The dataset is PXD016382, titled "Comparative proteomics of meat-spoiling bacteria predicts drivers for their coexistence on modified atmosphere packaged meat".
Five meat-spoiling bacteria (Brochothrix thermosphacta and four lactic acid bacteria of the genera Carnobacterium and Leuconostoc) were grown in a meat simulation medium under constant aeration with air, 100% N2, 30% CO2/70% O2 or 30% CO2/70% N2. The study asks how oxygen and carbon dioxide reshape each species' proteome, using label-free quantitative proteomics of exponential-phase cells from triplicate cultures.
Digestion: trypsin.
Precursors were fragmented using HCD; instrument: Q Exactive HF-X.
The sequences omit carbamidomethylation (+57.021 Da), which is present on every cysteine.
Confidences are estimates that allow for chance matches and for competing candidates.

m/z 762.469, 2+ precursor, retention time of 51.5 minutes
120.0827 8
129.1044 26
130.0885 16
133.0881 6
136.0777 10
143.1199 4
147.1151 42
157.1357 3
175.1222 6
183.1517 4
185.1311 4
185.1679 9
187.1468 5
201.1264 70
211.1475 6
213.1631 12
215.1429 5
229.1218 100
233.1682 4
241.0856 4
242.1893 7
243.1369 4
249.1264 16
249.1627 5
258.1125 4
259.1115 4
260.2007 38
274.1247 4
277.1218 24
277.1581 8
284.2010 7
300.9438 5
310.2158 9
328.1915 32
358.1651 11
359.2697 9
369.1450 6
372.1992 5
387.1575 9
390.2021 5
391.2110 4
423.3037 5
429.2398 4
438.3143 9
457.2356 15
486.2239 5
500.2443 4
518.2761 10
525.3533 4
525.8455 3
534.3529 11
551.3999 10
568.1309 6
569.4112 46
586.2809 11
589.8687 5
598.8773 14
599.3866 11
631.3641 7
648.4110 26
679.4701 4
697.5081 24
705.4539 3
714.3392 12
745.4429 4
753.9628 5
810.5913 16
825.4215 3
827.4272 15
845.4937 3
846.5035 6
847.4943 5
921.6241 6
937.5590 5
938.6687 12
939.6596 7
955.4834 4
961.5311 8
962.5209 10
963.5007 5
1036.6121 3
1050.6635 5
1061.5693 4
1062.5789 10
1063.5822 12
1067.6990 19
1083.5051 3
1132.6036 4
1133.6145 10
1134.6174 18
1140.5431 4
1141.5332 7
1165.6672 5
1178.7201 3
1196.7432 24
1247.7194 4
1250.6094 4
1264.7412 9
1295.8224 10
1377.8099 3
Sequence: DIVEEQLKPLVIK, probability 0.99
Modifications: none
Molecular formula: C70H122N16O21
Calculated monoisotopic mass: 1522.8970 Da
Share of listed intensity explained: 67%
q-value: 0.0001
Protein's organism: Brochothrix thermosphacta
Residues whose order the peaks leave open: D1-I2, P9-L10
Peak identities: 129.1044 = y_1-H2O, 130.0885 = y_1-NH3, 147.1151 = y_1, 183.1517 = internal-PL-CO, 185.1679 = internal-IV-CO, 201.1264 = a_2, 211.1475 = internal-PL, 213.1631 = internal-IV, 229.1218 = b_2, 242.1893 = y_2-H2O, 258.1125 = internal-EQ, 260.2007 = y_2, 310.2158 = internal-PLV, 328.1915 = b_3, 358.1651 = internal-VEE, 359.2697 = y_3, 369.1450 = internal-EEQ-H2O, 387.1575 = internal-EEQ, 423.3037 = internal-PLVI, 429.2398 = a_4, 438.3143 = internal-KPLV, 457.2356 = b_4, 486.2239 = internal-VEEQ, 500.2443 = internal-EEQL, 518.2761 = b_9-NH3²⁺, 534.3529 = y_9²⁺, 569.4112 = y_5, 586.2809 = b_5, 589.8687 = y_10-H2O²⁺, 598.8773 = y_10²⁺, 648.4110 = y_11²⁺, 697.5081 = y_6, 714.3392 = b_6, 810.5913 = y_7, 827.4272 = b_7, 921.6241 = y_8-NH3, 1050.6635 = y_9-NH3, 1067.6990 = y_9, 1165.6672 = b_10, 1196.7432 = y_10, 1264.7412 = b_11, 1295.8224 = y_11, 1377.8099 = b_12